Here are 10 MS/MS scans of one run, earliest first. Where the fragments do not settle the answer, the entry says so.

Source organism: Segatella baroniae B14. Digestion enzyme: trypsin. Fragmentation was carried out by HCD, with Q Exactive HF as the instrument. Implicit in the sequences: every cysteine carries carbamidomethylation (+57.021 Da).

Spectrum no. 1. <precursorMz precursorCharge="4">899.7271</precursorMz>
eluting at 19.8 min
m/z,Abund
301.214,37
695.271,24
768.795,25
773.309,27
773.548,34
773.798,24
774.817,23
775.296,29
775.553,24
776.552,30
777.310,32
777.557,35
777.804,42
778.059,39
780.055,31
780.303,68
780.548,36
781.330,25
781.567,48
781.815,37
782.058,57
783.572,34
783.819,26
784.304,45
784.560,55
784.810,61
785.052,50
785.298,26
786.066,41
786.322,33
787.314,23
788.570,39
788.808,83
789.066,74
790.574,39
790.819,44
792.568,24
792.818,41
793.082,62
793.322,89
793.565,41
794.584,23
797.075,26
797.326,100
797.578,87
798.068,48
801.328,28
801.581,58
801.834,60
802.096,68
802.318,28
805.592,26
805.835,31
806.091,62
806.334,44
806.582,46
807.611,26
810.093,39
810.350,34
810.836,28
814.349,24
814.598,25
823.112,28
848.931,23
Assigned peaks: none
Top candidate: unidentified

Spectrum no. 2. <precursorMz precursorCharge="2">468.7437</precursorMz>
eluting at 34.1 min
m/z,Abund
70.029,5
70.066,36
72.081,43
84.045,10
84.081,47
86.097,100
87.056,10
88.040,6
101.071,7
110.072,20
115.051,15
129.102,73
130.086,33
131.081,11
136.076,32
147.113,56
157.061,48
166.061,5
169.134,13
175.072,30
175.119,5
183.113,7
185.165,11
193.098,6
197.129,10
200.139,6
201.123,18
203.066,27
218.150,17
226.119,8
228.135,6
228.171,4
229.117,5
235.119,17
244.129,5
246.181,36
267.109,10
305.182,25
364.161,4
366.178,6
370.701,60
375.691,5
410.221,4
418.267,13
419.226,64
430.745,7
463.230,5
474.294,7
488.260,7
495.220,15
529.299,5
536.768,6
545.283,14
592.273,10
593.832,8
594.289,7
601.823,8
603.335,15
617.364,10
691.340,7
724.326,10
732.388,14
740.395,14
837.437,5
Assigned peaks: none
Top candidate: no confident match

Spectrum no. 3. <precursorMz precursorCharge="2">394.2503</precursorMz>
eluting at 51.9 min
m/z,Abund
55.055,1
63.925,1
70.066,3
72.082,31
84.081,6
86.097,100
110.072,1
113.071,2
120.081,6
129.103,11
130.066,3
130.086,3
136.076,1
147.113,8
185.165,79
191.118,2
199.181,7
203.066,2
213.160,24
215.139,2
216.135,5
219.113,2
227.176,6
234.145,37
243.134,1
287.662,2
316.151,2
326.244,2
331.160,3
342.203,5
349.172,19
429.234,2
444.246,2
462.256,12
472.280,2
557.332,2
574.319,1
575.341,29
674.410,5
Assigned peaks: immonium V = 72.082, immonium K-NH3 = 84.081, immonium L/I = 86.097, y1-H2O = 129.103, y1-NH3 = 130.086, y1 = 147.113, a2 = 185.165, int. LL-CO = 199.181, int. DS = 203.066, b2 = 213.160, y2-H2O = 216.135, int. LL = 227.176, y2 = 234.145, int. LDS = 316.151, b3 = 326.244, y3-H2O = 331.160, int. LLD = 342.203, y3 = 349.172, int. LLDS = 429.234, y4-H2O = 444.246, y4 = 462.256, y5-H2O = 557.332, y5 = 575.341, y6 = 674.410
Top candidate: LVLLDSK (confidence 98%)
Molecular formula: C36H66N8O11 | Calculated mass: 786.4851 Da | Protein's organism: Segatella baroniae | Order taken from the database: none

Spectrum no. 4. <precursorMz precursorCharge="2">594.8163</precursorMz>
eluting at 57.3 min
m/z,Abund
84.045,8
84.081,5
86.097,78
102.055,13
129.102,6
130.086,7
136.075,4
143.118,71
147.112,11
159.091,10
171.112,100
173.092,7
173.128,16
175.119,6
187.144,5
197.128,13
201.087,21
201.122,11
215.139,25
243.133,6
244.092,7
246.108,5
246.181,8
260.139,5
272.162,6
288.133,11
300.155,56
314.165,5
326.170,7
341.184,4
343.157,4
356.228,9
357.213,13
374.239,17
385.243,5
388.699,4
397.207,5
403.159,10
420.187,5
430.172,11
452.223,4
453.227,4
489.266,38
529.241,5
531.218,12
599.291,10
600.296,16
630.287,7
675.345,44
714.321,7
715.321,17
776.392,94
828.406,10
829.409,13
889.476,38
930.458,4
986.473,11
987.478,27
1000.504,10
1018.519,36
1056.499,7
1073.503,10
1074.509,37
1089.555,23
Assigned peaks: immonium E-H2O = 84.045, immonium K-NH3 = 84.081, immonium L/I = 86.097, immonium E = 102.055, y1-H2O = 129.102, y1-NH3 = 130.086, y1 = 147.112, a2 = 215.139, b2 = 243.133, y2 = 246.181, b8 = 829.409
Top candidate: LEMAAEIANVK (confidence 25%)

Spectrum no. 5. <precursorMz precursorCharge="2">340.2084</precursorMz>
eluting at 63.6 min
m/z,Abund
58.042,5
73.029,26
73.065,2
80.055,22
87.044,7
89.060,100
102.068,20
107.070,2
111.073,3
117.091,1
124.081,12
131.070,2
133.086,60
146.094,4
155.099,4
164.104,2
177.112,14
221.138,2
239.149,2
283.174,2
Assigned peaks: none
Top candidate: no confident match

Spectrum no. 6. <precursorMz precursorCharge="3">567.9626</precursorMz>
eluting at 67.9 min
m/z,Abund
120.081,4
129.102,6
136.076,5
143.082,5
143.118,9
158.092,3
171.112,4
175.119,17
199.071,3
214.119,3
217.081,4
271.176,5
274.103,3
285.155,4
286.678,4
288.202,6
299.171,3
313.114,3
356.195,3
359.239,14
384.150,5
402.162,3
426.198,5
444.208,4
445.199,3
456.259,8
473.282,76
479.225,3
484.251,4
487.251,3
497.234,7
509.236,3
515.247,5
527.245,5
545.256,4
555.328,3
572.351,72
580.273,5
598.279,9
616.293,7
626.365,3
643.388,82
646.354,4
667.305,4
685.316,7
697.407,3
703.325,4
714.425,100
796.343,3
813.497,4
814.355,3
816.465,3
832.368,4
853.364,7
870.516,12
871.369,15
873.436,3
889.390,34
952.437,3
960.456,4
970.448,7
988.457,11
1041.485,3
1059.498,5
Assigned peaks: none
Top candidate: no peptide assigned

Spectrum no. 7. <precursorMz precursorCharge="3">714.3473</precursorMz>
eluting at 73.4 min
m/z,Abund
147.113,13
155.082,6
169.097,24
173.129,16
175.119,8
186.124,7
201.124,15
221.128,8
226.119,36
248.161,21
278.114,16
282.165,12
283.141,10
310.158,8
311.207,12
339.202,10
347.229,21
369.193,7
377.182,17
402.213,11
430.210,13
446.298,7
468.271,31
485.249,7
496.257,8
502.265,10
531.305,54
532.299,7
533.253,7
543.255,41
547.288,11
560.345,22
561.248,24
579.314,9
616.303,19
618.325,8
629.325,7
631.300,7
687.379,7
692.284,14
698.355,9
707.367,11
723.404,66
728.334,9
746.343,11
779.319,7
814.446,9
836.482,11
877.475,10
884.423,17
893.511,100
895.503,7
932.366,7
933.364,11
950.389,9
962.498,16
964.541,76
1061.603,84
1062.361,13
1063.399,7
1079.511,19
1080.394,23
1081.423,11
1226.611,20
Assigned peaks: none
Top candidate: no reliable match
Part of the spectrum fits: GPAGFMMSNGEPAGLYNVVTK (3+), giving y1 = 147.113, b2 = 155.082, b3 = 226.119, y2 = 248.161, b4 = 283.141, y3 = 347.229, b5 = 430.210, y4 = 446.298, b6 = 561.248, y6 = 723.404, b8 = 779.319, y7 = 836.482, y8 = 893.511, b10 = 950.389, y9 = 964.541, y10 = 1061.603

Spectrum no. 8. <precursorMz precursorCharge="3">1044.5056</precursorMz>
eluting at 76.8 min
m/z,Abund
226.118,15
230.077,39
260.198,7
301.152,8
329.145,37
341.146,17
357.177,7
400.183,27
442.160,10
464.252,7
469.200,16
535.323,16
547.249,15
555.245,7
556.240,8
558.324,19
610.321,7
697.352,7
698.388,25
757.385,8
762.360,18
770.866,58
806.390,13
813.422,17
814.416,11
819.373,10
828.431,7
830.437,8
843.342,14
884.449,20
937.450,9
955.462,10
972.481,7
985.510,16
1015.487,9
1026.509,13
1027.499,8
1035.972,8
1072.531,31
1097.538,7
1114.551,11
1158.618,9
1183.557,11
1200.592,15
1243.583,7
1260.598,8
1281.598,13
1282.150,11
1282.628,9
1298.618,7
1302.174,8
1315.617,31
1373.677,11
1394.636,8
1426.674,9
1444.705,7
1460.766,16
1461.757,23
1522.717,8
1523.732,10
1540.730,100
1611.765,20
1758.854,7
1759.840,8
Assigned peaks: none
Top candidate: unidentified

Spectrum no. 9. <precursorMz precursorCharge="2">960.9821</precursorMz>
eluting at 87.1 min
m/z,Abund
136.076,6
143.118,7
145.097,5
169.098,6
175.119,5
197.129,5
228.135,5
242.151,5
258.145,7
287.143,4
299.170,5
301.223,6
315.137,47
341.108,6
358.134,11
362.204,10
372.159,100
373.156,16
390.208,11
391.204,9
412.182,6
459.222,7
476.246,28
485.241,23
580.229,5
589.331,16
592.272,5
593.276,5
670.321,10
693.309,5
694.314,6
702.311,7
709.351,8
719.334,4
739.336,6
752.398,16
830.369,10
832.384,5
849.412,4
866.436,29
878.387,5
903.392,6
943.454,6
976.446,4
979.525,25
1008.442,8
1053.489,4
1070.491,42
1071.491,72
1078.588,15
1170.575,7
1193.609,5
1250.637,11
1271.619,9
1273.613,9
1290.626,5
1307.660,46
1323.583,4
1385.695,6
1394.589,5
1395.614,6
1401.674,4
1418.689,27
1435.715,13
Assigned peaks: none
Top candidate: unknown

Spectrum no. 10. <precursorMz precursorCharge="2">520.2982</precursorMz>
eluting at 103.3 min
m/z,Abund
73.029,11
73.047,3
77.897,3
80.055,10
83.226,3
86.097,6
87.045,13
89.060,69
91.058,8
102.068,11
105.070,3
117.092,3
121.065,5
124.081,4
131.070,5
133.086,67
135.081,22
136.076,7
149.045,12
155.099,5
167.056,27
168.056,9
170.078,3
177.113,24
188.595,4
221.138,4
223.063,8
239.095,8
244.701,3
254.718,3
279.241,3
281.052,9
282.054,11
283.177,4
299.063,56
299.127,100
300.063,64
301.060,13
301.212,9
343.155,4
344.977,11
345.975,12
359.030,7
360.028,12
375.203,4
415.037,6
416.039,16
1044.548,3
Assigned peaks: none
Top candidate: unidentified